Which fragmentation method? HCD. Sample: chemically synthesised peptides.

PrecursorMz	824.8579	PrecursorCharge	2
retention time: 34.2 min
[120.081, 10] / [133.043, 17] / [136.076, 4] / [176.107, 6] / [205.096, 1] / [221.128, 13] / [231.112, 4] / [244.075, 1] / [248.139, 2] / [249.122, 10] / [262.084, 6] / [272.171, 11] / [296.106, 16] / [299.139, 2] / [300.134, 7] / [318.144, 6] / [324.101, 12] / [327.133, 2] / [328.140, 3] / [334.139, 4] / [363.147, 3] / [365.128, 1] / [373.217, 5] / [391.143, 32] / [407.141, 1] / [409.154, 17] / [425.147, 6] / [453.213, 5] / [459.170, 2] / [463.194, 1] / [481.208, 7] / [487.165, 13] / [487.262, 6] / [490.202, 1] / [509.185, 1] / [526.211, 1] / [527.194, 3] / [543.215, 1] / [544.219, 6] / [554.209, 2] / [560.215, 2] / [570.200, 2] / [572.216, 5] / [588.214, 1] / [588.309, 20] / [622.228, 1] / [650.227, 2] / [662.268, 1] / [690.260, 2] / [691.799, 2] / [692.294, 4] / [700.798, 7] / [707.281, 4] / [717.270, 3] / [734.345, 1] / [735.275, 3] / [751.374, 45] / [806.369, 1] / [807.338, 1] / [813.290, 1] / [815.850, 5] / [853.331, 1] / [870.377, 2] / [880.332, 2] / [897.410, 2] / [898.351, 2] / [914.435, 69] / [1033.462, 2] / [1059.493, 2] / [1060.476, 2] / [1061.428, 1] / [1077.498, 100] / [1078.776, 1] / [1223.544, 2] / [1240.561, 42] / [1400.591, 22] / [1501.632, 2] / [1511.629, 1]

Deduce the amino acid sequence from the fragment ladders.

Precursor m/z 824.8579 at 2+ works out to 1647.701 Da neutral mass.

The y-ion series, read from the C-terminus, with a start of 19.018 (water plus a proton):
y2 272.171: +253.153 = perhaps P + R (order unknown)
y3 373.217: +101.046 = T
y4 487.262: +114.045 = N
y5 588.309: +101.047 = T
y6 751.374: +163.065 = Y
y7 914.435: +163.061 = Y
y8 1077.498: +163.063 = Y
y9 1240.561: +163.063 = Y
y10 1400.591: +160.030 = C(+57.02)
y11 1501.632: +101.041 = T
Intact peptide (MH+) less the final y ion: 147.08 = F

The b-ion series, read from the N-terminus, with a start of 1.007 (one proton):
b2 249.122: +248.115 = perhaps F + T (order unknown)
b3 409.154: +160.032 = C(+57.02)
b4 572.216: +163.062 = Y
b5 735.275: +163.059 = Y
b6 898.351: +163.076 = Y

Together the steps give FTC(cam)YYYYTNT[253.153 Da], with each open stretch written as its mass.

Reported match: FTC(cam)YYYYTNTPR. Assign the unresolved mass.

The gap of 253.153 is PR, calculated 253.154.
Peptide mass: 1647.703 Da (calculated).

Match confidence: secure, 99%
Assignments: 120.081 [imm. F]; 133.043 [imm. C(cam)]; 136.076 [imm. Y]; 221.128 [a2]; 231.112 [b2-H2O]; 244.075 [int(TC(cam)-H2O)]; 249.122 [b2]; 262.084 [int(TC(cam))]; 272.171 [y2]; 296.106 [int(C(cam)Y-CO)]; 299.139 [int(YY-CO)]; 324.101 [int(C(cam)Y)]; 327.133 [int(YY)]; 373.217 [y3]; 391.143 [b3-H2O]; 407.141 [int(TC(cam)Y-H2O)]; 409.154 [b3]; 425.147 [int(TC(cam)Y)]; 487.165 [int(C(cam)YY)]; 487.262 [y4]; 544.219 [a4]; 554.209 [b4-H2O]; 572.216 [b4]; 588.214 [int(TC(cam)YY)]; 588.309 [y5]; 650.227 [int(C(cam)YYY)]; 691.799 [y10-H2O^2+]; 692.294 [y10-NH3^2+]; 700.798 [y10^2+]; 707.281 [a5]; 717.270 [b5-H2O]; 734.345 [y6-NH3]; 735.275 [b5]; 751.374 [y6]; 815.850 [precursor-H2O^2+]; 880.332 [b6-H2O]; 897.410 [y7-NH3]; 898.351 [b6]; 914.435 [y7]; 1059.493 [y8-H2O]; 1060.476 [y8-NH3]; 1077.498 [y8]; 1223.544 [y9-NH3]; 1240.561 [y9]; 1400.591 [y10]; 1501.632 [y11]